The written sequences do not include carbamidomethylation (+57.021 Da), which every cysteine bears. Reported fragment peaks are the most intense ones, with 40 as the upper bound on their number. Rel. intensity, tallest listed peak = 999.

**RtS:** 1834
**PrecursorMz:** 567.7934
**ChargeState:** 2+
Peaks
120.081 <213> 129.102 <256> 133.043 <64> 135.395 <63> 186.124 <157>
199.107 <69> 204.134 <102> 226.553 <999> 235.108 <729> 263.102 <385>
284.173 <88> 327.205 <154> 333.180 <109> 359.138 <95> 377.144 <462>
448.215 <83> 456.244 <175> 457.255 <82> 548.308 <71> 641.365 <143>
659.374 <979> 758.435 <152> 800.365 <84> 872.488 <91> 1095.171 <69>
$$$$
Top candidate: DFNVPTKEGK, 99%
Modifications: none
Molecular formula: C50H79N13O17
Intensity explained: 73%
Bond coverage: 5 of 9
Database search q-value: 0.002
Protein: Phosphoglycerate kinase (pgk, A0A1M7T5Y9)
Cleavage: one end was not made by the enzyme
Assigned peaks: [(120.081, "immonium F"), (129.102, "y1-H2O"), (186.124, "y2-H2O"), (199.107, "int. PT"), (204.134, "y2"), (235.108, "a2"), (263.102, "b2"), (327.205, "int. PTK"), (333.180, "y3"), (359.138, "b3-H2O"), (377.144, "b3"), (456.244, "int. PTKE"), (641.365, "y6-H2O"), (659.374, "y6"), (758.435, "y7"), (872.488, "y8")]

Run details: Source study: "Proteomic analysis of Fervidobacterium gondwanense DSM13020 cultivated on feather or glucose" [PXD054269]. Biological source: Fervidobacterium gondwanense DSM 13020. Sample conditions: strain: DSM 13020; genome: CP126501. Proteins were digested with trypsin. The mass spectrometer used for acquisition was Orbitrap Exploris 480.